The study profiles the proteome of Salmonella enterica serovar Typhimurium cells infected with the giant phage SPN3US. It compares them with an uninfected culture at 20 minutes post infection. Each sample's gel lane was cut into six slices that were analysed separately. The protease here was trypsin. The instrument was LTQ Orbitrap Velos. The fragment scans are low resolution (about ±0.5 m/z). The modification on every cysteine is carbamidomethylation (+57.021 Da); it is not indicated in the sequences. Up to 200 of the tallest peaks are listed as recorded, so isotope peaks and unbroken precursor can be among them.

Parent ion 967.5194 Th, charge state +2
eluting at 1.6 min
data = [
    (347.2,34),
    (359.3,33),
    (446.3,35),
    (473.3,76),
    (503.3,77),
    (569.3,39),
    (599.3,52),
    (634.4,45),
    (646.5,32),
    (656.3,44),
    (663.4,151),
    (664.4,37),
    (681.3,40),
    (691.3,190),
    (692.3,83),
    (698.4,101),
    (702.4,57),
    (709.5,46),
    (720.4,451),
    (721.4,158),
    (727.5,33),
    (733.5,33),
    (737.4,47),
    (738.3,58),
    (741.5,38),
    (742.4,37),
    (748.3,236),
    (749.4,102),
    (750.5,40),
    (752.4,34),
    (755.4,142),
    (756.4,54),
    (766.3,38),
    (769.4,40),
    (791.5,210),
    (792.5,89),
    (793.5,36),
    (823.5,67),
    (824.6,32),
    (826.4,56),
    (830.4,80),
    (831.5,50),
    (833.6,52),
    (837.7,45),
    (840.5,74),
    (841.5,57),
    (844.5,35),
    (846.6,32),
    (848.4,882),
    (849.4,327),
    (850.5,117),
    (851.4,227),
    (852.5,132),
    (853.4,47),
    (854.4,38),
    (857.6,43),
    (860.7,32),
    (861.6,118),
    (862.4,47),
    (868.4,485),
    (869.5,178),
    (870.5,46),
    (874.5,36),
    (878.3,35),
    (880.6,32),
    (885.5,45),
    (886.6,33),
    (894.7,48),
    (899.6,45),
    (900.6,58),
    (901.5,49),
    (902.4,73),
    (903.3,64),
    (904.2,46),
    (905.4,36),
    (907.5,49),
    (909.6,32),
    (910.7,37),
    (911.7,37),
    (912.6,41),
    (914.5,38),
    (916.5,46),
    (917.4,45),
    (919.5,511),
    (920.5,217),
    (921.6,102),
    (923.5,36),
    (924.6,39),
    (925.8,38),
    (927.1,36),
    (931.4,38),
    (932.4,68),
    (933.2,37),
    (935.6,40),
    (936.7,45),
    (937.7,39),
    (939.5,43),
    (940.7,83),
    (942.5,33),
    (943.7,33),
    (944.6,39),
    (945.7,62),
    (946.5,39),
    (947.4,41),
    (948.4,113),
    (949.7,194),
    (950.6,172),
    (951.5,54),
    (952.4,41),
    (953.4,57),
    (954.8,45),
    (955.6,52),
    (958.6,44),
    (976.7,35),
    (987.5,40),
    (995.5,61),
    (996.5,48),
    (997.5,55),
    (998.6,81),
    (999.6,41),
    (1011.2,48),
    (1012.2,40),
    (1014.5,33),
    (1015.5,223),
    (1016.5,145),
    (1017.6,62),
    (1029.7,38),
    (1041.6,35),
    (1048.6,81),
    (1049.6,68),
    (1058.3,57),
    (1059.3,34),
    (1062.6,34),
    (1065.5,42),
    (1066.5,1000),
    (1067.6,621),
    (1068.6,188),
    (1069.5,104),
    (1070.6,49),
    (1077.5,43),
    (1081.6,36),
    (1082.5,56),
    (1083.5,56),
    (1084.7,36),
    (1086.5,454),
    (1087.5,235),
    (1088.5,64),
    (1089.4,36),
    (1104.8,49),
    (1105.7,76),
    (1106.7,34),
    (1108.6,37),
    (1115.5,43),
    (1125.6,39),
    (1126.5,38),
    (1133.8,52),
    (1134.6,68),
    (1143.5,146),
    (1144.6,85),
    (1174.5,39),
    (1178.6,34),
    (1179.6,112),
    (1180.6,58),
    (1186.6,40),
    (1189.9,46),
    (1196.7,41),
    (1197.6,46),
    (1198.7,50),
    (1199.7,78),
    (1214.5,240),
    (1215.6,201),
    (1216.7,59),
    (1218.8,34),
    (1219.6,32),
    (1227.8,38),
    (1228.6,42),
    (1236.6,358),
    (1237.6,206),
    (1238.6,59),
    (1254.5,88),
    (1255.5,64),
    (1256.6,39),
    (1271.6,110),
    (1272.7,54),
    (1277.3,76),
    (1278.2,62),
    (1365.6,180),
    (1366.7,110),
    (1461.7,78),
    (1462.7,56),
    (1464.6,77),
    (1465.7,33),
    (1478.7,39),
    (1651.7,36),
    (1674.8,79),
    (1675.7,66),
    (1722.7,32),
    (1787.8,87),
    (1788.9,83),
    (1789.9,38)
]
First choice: IVNELEGIFAGAGW[Trp->Kynurenin]NVIK
Posterior probability: 0.90
Alternatives: none
Monoisotopic mass: 1933.0309 Da; Intensity explained: 57%; Backbone bonds with an ion: 15 of 17; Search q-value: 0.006; Observed mass: 1933.024 Da; Stretches of unproven order: I1-V2, N3-E4
Annotation: [(359.3, "y3+"), (473.3, "y4+"), (663.4, "y5+"), (720.4, "y6+"), (791.5, "y7+"), (848.4, "y8+"), (919.5, "y9+"), (1066.5, "y10+"), (1179.6, "y11+"), (1236.6, "y12+"), (1365.6, "y13+"), (1478.7, "y14+"), (861.6, "y16++"), (569.3, "b5+"), (698.4, "b6+"), (755.4, "b7+"), (868.4, "b8+"), (1015.5, "b9+"), (1086.5, "b10+"), (1143.5, "b11+"), (1214.5, "b12+"), (1271.6, "b13+"), (1674.8, "b16+"), (1787.8, "b17+"), (830.4, "y8-H2O+"), (1048.6, "y10-H2O+"), (681.3, "b6-NH3+"), (737.4, "b7-H2O+"), (738.3, "b7-NH3+"), (851.4, "b8-NH3+"), (997.5, "b9-H2O+"), (998.6, "b9-NH3+"), (1125.6, "b11-H2O+"), (1196.7, "b12-H2O+"), (1197.6, "b12-NH3+"), (664.4, "y5+ M+1"), (721.4, "y6+ M+1"), (756.4, "b7+ M+1"), (792.5, "y7+ M+1"), (849.4, "y8+ M+1"), (852.5, "b8-NH3+ M+1"), (869.5, "b8+ M+1"), (920.5, "y9+ M+1"), (999.6, "b9-NH3+ M+1"), (1016.5, "b9+ M+1"), (1049.6, "y10-H2O+ M+1"), (1067.6, "y10+ M+1"), (1087.5, "b10+ M+1"), (1144.6, "b11+ M+1"), (1180.6, "y11+ M+1"), (1215.6, "b12+ M+1"), (1237.6, "y12+ M+1"), (1272.7, "b13+ M+1"), (1366.7, "y13+ M+1"), (1675.7, "b16+ M+1"), (1788.9, "b17+ M+1")]